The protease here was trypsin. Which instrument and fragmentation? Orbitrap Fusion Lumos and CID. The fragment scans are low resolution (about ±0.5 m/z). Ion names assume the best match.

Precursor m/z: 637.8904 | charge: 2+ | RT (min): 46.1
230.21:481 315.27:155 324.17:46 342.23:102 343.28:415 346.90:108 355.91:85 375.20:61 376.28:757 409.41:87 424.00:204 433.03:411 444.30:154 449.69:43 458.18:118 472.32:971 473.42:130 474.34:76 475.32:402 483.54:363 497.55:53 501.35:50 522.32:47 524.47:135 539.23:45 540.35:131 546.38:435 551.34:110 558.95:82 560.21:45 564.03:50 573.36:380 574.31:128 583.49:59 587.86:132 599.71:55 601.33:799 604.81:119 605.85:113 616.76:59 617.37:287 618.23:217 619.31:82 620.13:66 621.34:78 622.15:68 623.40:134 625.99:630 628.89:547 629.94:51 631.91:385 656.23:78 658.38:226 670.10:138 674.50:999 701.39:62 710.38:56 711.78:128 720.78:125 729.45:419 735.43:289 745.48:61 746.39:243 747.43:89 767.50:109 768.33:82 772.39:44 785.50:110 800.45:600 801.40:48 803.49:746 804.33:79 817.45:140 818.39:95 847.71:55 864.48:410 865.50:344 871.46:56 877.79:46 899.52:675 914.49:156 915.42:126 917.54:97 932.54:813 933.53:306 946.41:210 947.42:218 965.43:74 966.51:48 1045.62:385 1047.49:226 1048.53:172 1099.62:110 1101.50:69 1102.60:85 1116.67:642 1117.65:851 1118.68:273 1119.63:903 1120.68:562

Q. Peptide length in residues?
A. The peptide has 8 residues.

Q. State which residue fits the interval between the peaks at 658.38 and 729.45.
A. Here the gap is 71.07, a match for alanine (A) with its residue mass of 71.04.

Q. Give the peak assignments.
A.
| m/z | ion |
|---|---|
| 376.28 | y1 |
| 475.32 | y2 |
| 546.38 | y3 |
| 617.37 | y4 |
| 674.50 | y5 |
| 803.49 | y6 |
| 932.54 | y7 |
| 343.28 | b1 |
| 472.32 | b2 |
| 601.33 | b3 |
| 658.38 | b4 |
| 729.45 | b5 |
| 800.45 | b6 |
| 899.52 | b7 |
| 785.50 | y6-H2O |
| 914.49 | y7-H2O |
| 315.27 | a1 |
| 444.30 | a2 |
| 573.36 | a3 |
| 701.39 | a5 |
| 628.89 | parent-H2O^2+ |
| 473.42 | b2 M+1 |
| 801.40 | b6 M+1 |
| 804.33 | y6 M+1 |
| 933.53 | y7 M+1 |

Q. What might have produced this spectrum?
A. [TMT6plex]-LEEGAAVK[TMT6plex] - confident, 99%

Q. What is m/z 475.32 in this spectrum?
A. m/z 475.32: y2, the last 2 residues (VK), charge 1+.